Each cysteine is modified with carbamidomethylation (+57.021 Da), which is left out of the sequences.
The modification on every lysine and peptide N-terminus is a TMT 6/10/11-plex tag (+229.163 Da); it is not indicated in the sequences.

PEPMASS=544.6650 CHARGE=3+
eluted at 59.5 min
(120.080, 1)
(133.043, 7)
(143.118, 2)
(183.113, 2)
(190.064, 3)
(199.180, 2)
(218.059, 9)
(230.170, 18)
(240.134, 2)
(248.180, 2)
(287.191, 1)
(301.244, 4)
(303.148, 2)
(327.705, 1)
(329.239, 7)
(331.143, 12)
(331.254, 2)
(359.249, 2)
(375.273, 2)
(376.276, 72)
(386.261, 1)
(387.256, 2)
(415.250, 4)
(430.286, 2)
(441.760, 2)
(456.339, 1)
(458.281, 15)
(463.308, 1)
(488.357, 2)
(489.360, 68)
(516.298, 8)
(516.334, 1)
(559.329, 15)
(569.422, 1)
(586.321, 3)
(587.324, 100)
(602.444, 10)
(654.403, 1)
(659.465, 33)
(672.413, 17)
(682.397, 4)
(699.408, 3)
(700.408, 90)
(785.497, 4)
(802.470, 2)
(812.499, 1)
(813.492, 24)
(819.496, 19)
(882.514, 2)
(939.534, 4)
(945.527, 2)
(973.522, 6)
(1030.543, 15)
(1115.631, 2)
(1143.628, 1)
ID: VEEIICGLIK (confidence 99%)
Modifications: only the fixed ones
Calculated mass: 1630.9734 Da
Precursor error: -0.1 ppm
Intensity explained: 91%
Cleavages seen: 9 of 9
Protein match: 5'-nucleotidase (Nt5c3a, A6K120)
Neutral mass: 1630.973 Da
Order not fixed by the main ion series: none
Identified fragments: b3 at 587.32; b4 at 700.41; y1 at 376.28; y2 at 489.36; y4 at 659.47; b5 at 813.49; y5 at 819.50; intact tag at 230.17; a4 at 672.41; b7 at 1030.54; a3 at 559.33; b2 at 458.28; internal-ICG at 331.14; y3 at 602.44; internal-CG at 218.06; b1 at 329.24; C(cam) immonium at 133.04; b6 at 973.52; b4-H2O at 682.40; a1 at 301.24; a5 at 785.50; internal-CG-CO at 190.06; a6 at 945.53; a2 at 430.29; y1-NH3 at 359.25; a8 at 1115.63; y5-NH3 at 802.47; b8 at 1143.63

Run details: Sample source (organism): Rattus norvegicus. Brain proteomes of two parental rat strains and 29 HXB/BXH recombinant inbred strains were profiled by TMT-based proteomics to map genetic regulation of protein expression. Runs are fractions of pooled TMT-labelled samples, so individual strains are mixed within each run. Conditions of this sample: material: whole brain. Enzyme: trypsin. Acquisition details: instrument Orbitrap Fusion, fragmentation HCD.